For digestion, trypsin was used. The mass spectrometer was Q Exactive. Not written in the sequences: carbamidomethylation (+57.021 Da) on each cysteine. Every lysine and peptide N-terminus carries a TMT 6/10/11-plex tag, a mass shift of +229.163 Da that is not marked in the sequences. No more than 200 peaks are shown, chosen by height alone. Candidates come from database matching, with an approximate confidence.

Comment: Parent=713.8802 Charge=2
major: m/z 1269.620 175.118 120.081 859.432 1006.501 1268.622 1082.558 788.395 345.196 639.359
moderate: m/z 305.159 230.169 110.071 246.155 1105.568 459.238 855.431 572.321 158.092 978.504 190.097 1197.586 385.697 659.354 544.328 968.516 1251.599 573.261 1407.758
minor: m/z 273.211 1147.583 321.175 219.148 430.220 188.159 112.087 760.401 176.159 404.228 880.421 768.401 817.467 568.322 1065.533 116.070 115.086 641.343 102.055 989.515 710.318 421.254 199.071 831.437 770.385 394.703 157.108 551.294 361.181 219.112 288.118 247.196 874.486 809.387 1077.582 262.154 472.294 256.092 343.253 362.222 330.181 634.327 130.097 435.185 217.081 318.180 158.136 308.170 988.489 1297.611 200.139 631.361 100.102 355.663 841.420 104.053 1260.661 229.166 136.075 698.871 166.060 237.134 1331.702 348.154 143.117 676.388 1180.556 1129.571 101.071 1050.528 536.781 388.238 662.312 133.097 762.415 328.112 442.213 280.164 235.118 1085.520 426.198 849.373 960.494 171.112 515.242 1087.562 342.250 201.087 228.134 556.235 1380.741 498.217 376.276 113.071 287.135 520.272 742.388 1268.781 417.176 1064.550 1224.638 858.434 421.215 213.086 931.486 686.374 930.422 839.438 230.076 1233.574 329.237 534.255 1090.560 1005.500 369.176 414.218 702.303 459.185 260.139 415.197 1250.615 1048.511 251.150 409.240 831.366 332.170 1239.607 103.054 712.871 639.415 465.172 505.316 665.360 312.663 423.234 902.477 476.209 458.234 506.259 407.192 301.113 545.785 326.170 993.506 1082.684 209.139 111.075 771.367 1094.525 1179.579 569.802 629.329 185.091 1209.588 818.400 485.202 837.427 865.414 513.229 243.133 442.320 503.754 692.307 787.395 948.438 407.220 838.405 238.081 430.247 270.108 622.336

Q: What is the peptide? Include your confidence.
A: DNLSEAFVFR - near certain

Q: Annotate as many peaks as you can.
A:
m/z 102.055: imm E
m/z 112.087: imm R-17
m/z 120.081: imm F
m/z 157.108: y1-18
m/z 158.092: y1-17
m/z 175.118: y1
m/z 199.071: internal SE-18
m/z 200.139: internal NL-28
m/z 201.087: internal EA
m/z 217.081: internal SE
m/z 219.112: internal AF
m/z 228.134: internal NL
m/z 230.169: whole tag
m/z 270.108: internal SEA-18
m/z 288.118: internal SEA
m/z 305.159: y2-17
m/z 318.180: internal AFV
m/z 345.196: b1
m/z 348.154: internal EAF
m/z 404.228: y3-17
m/z 421.254: y3
m/z 435.185: internal SEAF
m/z 442.213: b2-17
m/z 459.238: b2
m/z 544.328: a3
m/z 551.294: y4-17
m/z 568.322: y4
m/z 572.321: b3
m/z 622.336: y5-17
m/z 631.361: a4
m/z 639.359: y5
m/z 641.343: b4-18
m/z 659.354: b4
m/z 760.401: a5
m/z 768.401: y6
m/z 770.385: b5-18
m/z 771.367: b5-17
m/z 788.395: b5
m/z 831.437: a6
m/z 837.427: y7-18
m/z 838.405: y7-17
m/z 841.420: b6-18
m/z 855.431: y7
m/z 859.432: b6
m/z 968.516: y8
m/z 978.504: a7
m/z 988.489: b7-18
m/z 1006.501: b7
m/z 1064.550: y9-18
m/z 1065.533: y9-17
m/z 1082.558: y9
m/z 1087.562: b8-18
m/z 1105.568: b8

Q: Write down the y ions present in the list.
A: y1, y3, y4, y5, y6, y7, y8 and y9.

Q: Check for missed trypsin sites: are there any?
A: Zero.

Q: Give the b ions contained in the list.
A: b1, b2, b3, b4, b5, b6, b7 and b8.